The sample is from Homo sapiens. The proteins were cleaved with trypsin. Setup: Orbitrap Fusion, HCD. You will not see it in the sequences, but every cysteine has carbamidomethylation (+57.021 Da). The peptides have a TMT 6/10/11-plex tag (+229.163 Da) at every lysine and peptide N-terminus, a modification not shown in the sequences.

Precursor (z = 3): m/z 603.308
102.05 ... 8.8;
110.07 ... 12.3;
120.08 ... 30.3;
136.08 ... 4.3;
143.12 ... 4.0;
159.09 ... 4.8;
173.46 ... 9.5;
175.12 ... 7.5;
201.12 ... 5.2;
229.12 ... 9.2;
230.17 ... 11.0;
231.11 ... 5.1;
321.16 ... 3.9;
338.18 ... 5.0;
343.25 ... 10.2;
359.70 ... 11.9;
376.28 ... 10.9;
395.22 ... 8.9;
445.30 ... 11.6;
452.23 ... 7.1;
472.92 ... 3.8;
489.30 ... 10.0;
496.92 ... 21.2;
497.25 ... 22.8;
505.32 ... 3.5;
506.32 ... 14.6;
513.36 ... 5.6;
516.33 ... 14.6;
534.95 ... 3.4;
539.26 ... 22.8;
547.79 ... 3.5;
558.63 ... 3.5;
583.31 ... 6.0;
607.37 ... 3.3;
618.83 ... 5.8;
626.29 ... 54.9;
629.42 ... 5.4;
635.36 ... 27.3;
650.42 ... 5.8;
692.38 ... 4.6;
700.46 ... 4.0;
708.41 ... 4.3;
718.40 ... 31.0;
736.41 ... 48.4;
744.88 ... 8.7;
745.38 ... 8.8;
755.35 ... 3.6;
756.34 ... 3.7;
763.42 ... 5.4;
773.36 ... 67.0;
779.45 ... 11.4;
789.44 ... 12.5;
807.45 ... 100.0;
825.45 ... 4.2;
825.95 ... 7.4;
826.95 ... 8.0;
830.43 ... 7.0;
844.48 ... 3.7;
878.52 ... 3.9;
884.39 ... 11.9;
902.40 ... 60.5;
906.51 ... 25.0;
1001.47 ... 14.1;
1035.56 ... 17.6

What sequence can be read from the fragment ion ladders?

Precursor m/z 603.308, charge 3+, neutral mass 1806.902 Da.

From the C-terminus, the y series, with water plus one proton (19.018) as its origin:
y1 175.12: +156.10 = R
y2 338.18: +163.06 = Y
y3 452.23: +114.05 = N
y4 539.26: +87.03 = S
y5 626.29: +87.03 = S
y6 773.36: +147.07 = F
y7 902.40: +129.04 = E
y8 1001.47: +99.07 = V
Going from the last y ion to the whole peptide (MH+): 806.44 = an unread stretch

Stepping through the b ions from the N-terminus, beginning from a proton (1.007):
b1 343.25: +342.24 = L/I with the terminal +229.16
b2 506.32: +163.07 = Y
b3 635.36: +129.04 = E
b4 736.41: +101.05 = T
b5 807.45: +71.04 = A
b6 906.51: +99.06 = V
b7 1035.56: +129.05 = E

The peptide that matches is LYETAVEFSSNYR, with a calculated mass of 1806.899 Da. The steps do not tell L from I, so the letters chosen there are not shown by the ladders.

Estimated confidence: 0.99
Fragment ions: y1 (175.12), y2 (338.18), y3 (452.23), y4 (539.26), y5 (626.29), y6 (773.36), y7 (902.40), y8 (1001.47), b1 (343.25), b2 (506.32), b3 (635.36), b4 (736.41), b5 (807.45), b6 (906.51), b7 (1035.56), y2-NH3 (321.16), y6-H2O (755.35), y7-H2O (884.39), b4-H2O (718.40), b5-H2O (789.44), a3 (607.37), a4 (708.41), a5 (779.45), a6 (878.52), int VE-CO (201.12), int VE (229.12), imm. E (102.05), imm. F (120.08), imm. Y (136.08), intact tag (230.17)